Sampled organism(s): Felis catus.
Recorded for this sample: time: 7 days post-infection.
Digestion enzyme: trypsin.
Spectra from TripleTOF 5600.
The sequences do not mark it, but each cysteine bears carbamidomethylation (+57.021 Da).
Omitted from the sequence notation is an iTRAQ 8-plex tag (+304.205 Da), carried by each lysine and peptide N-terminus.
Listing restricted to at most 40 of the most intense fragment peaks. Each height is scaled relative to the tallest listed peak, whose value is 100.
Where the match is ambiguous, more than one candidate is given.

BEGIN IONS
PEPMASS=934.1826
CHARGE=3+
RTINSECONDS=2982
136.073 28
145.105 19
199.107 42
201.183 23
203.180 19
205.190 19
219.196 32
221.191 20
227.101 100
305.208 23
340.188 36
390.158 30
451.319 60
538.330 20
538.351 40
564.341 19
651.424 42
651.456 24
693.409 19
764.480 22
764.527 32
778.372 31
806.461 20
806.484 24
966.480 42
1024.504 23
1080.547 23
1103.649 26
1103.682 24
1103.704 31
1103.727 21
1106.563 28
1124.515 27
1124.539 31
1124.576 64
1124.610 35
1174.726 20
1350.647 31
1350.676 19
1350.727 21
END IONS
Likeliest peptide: TWTLCGTPEYLAPEIILSK
Conf.: 99%
Lower-ranked matches: none in contention
PTMs: only the fixed ones; Formula: C115[13C]14H206N28[15N]2O36S; Precursor error: -2.9 ppm; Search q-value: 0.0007; Residues the ladder does not order: T1-L4, C5-T7, P8-E9, Y10-L11, P13-I15
Labelled peaks: 1124.576: b7, 451.319: y1, 651.424: y3, 538.351: y2, 340.188: int. PEI, 764.527: y4, 1103.704: y7, 1106.563: b7-H2O, 136.073: Imm-Y, 1174.726: y8, 806.461: b4, 1350.676: b9, 564.341: a2